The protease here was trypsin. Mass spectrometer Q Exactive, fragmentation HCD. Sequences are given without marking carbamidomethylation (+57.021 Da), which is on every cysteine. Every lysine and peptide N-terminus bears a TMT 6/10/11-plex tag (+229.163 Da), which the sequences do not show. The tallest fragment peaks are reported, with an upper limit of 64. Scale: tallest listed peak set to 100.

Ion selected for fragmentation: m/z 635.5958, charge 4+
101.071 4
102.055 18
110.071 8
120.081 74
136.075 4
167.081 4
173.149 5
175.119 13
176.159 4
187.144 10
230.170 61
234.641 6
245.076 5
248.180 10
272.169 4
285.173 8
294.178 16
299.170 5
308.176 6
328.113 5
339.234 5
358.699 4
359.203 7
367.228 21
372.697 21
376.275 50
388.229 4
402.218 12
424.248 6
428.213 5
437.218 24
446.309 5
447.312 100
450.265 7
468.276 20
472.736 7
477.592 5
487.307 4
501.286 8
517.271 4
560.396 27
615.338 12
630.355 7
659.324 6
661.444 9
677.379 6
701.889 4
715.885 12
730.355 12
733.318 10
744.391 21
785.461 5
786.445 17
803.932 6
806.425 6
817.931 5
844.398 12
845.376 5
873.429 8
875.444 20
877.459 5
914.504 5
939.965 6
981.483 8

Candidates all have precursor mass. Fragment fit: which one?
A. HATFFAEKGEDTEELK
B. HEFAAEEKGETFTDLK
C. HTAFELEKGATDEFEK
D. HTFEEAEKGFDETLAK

Candidate D. b and y ions matched to peaks: 3 for A, 2 for B, 5 for C and 19 for D.

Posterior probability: 99%
What each peak is:
E immonium	102.055
H immonium	110.071
F immonium	120.081
cleaved tag	230.170
b2++	234.641
int. DE	245.076
b3-H2O++	299.170
b3++	308.176
a1+	339.234
b1+	367.228
b4++	372.697
y1+	376.275
b5-H2O++	428.213
b5++	437.218
y2+	447.312
b2-H2O+	450.265
b2+	468.276
b6++	472.736
b8+++	477.592
int. EK	487.307
y3+	560.396
b3+	615.338
y4+	661.444
int. KGFD	677.379
b8++	715.885
b4+	744.391
b10++	817.931
b5+	873.429
b11++	875.444
b12++	939.965
b13-H2O++	981.483